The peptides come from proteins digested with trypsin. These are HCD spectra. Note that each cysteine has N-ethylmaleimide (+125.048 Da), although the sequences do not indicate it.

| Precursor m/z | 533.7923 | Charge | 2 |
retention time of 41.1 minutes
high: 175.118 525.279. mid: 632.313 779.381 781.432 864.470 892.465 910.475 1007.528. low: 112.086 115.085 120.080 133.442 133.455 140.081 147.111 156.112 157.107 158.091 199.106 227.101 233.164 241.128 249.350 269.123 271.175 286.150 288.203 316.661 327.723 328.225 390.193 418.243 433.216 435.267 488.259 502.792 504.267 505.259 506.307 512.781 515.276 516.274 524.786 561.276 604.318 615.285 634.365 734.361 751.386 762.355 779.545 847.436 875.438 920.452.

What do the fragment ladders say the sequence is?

Precursor: m/z 533.7923; charge: 2+; neutral mass: 1065.570 Da.

Reading from the C-terminal end, the y series starts at water plus a proton (19.018):
y1 175.118: +156.100 = R
y2 288.203: +113.085 = L/I
y3 435.267: +147.064 = F
y4 506.307: +71.040 = A
y5 634.365: +128.058 = Q
y6 781.432: +147.067 = F
y7 910.475: +129.043 = E
Spacing between the final y ion and MH+: 156.10 = R

The b series goes from the N-terminus, and its starting value is a proton (1.007):
b2 286.150: +285.143 = a gap, perhaps E + R, or V + W
b3 433.216: +147.066 = F
b4 561.276: +128.060 = Q
b5 632.313: +71.037 = A
b6 779.381: +147.068 = F
b7 892.465: +113.084 = L/I
Remainder from the last b ion to MH+ minus water: 156.10 = R

The matching sequence is REFQAFIR, which has a calculated mass of 1065.572 Da. The masses do not tell L from I, so that choice is not read from the ladders.

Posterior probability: 99%
Peak assignments: parent-NH3++ (525.279), y1 (175.118), b7 (892.465), b6 (779.381), y7 (910.475), a7 (864.470), b5 (632.313), y6 (781.432), parent-H2O++ (524.786), immonium F (120.080), y2-NH3 (271.175), y1-H2O (157.107), a6 (751.386), y1-NH3 (158.091), b6-NH3 (762.355), b4 (561.276), b2 (286.150), y3-NH3 (418.243), b7-NH3 (875.438), y5 (634.365), b6++ (390.193), a5 (604.318), y4 (506.307), b5++ (316.661), b5-NH3 (615.285), y3 (435.267), b2-NH3 (269.123), b3 (433.216), y2 (288.203), immonium R-NH3 (112.086)